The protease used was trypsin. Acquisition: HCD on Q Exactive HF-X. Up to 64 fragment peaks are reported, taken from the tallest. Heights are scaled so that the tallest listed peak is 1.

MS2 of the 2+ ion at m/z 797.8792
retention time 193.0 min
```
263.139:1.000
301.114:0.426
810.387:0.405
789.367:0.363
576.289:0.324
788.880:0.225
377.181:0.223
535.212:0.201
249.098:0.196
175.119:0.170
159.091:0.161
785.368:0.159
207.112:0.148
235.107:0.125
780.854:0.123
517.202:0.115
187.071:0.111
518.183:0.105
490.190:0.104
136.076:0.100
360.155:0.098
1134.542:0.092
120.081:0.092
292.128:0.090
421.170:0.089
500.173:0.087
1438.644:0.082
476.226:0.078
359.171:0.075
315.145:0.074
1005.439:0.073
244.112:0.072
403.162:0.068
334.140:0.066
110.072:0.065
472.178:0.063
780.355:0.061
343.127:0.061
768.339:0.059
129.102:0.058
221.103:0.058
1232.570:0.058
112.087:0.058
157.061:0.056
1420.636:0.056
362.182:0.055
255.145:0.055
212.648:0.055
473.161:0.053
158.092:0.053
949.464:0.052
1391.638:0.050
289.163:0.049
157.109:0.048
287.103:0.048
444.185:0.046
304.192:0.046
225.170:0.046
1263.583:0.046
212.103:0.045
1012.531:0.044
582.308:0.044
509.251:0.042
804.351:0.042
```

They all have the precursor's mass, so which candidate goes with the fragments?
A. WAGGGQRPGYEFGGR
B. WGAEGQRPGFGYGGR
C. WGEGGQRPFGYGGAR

The answer is B, WGAEGQRPGFGYGGR. Looking at matched b and y ions, we get 6 for A, 9 for B and 3 for C.

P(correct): 0.99
Ion assignments: y1 +R = 175.119, y3 +GG = 289.163, y5 +GY = 509.251, y8 +PGF = 810.387, y11²⁺ +GQR = 576.289, b3 +WGA = 315.145, b4 +E = 444.185, b7 +GQR = 785.368, b14 = 1420.636, y1-H2O = 157.109, y1-NH3 = 158.092, y9-NH3 = 949.464, y11-NH3 = 1134.542, y12-NH3 = 1263.583, y14-NH3 = 1391.638, b7-NH3 = 768.339, precursor-H2O²⁺ = 788.880, precursor-NH3²⁺ = 789.367, internal PGFG = 359.171, R-NH3 immonium = 112.087, F immonium = 120.081, Y immonium = 136.076, W immonium = 159.091